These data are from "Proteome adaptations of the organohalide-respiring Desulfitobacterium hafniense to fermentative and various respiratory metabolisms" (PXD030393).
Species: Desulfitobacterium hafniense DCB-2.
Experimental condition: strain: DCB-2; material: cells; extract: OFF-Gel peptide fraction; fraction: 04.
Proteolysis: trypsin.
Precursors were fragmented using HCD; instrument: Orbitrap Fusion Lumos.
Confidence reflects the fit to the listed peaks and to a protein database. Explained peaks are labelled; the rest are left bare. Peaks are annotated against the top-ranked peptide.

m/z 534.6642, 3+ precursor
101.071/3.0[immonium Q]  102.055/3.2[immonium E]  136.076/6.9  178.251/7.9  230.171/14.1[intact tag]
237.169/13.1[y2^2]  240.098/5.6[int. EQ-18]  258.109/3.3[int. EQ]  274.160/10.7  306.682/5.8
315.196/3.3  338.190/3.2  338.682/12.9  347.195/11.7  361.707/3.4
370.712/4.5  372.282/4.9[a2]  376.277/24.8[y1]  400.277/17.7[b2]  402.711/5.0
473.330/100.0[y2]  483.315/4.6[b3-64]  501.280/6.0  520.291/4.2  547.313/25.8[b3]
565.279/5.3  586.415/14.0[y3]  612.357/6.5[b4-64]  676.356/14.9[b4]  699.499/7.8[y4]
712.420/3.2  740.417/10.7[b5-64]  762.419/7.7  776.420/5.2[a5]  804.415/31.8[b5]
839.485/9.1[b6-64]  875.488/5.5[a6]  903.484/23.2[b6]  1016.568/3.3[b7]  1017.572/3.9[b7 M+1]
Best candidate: [+229.1629]-GIM[+15.9949]EQVILPK[+229.1629]
Reliability: 99%
Modifications: a TMT 6/10/11-plex tag on the N-terminus, oxidation on M3 and a TMT 6/10/11-plex tag on K10
Precursor error: +5.0 ppm
Matched intensity: 78%
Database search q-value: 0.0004
From protein: Endonuclease MutS2 (mutS2, B8G0M9)
Protein positions: 120-129
Measured neutral mass: 1600.971 Da